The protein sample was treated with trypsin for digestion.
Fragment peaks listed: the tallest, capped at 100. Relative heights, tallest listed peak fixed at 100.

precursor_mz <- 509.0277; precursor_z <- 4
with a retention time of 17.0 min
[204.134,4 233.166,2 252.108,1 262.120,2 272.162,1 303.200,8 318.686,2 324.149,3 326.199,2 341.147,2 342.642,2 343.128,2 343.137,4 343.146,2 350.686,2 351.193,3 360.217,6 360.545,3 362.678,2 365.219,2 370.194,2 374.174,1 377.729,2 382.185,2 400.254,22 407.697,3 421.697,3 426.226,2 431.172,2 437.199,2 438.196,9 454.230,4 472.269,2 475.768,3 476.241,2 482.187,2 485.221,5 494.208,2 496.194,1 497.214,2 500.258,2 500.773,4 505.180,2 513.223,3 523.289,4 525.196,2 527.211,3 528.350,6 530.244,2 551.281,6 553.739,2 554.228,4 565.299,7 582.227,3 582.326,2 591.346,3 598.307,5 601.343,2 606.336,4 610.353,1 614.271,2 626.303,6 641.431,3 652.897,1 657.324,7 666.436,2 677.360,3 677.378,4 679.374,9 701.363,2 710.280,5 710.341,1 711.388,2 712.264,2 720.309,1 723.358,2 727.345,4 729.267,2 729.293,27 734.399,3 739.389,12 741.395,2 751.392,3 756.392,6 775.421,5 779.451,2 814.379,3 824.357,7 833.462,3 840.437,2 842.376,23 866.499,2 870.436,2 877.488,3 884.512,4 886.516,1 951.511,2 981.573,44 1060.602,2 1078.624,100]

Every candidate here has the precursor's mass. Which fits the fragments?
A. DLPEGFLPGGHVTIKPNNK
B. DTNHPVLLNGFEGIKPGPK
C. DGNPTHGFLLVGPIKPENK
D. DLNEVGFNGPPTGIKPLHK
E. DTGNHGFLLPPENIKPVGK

E, sequence DTGNHGFLLPPENIKPVGK. Ion matches (b and y): 1 for A, 1 for B, 1 for C, 0 for D and 16 for E.

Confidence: very high, 99%
Marked peaks: {"y10+": 1078.624, "y9+": 981.573, "b7+": 729.293, "b8+": 842.376, "y4+": 400.254, "internal PPEN": 438.196, "internal PPENIK": 679.374, "y3+": 303.200, "b8-H2O+": 824.357, "internal PPENI": 551.281, "y10+++": 360.217, "y5+": 528.350, "y17+++": 606.336, "internal PENI": 454.230, "a6+": 554.228, "y8+": 884.512, "y2+": 204.134, "b6+": 582.227, "a8+": 814.379, "y6+": 641.431, "b8++": 421.697, "y10-H2O+": 1060.602, "y8-H2O+": 866.499, "b7-NH3+": 712.264, "internal PEN": 341.147, "b5+": 525.196, "internal PENIK": 582.326, "y12++": 652.897, "internal NH": 252.108}